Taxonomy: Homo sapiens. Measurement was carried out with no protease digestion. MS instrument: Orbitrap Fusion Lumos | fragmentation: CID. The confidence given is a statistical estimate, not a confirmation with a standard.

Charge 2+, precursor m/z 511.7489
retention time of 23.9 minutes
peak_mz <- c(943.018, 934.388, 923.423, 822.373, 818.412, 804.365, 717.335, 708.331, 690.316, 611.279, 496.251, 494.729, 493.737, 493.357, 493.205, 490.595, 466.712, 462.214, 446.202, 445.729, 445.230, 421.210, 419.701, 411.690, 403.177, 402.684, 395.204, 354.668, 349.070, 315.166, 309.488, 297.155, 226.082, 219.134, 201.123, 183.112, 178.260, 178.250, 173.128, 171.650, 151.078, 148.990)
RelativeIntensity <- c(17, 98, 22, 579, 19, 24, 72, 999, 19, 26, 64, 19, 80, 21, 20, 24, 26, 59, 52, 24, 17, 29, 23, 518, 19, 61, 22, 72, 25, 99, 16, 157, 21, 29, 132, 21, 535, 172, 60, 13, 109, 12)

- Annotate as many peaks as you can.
  y(3) 395.20 | y(4) 496.25 | y(5) 611.28 | y(6) 708.33 | y(6)^2 354.67 | y(7) 822.37 | y(7)^2 411.69 | y(8) 923.42 | y(8)^2 462.21 | b(2) 201.12 | b(3) 315.17 | b(8)^2 421.21 | y(6)-18 690.32 | y(7)-18 804.37 | y(7)-18^2 402.68 | y(7)-17^2 403.18 | b(2)-18 183.11 | b(3)-18 297.16 | a(2) 173.13

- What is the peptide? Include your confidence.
  VTNPDTGRY, probability 0.99

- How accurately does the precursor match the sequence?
  The error is +0.4 ppm relative to the theoretical m/z of 511.7487.

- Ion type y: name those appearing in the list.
  y3, y4, y5, y6, y7 and y8.